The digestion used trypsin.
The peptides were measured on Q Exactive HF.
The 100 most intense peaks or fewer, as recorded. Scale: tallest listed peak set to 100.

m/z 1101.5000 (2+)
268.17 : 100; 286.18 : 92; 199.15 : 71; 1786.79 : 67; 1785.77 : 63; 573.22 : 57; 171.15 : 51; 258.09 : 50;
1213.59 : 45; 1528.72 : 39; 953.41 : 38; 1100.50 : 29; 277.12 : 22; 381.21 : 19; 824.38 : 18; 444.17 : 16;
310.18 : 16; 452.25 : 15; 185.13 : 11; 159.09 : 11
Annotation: immonium W (159.09), a2 (171.15), b2 (199.15), int(PC[Carbamidomethyl]) (258.09), b3-H2O (268.17), int(FE) (277.12), b3 (286.18), y2 (310.18), y3 (381.21), int(PC[Carbamidomethyl]W) (444.17), y4 (452.25), int(PC[Carbamidomethyl]WE) (573.22), y7 (824.38), y8 (953.41), y10 (1213.59), y12 (1528.72), y14 (1785.77)
Peptide candidates: {"VVSMPC[Carbamidomethyl]WELFEEQDAAYK": 0.99}
Modifications: carbamidomethylation on C6
Formula: C99H144N22O31S2
Calculated mass: 2200.9809 Da
Bond coverage: 10 of 17
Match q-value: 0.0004
Observed mass: 2200.985 Da
Stretches of unproven order: P5-C6, W7-E8, L9-F10, E12-D14, Y17-K18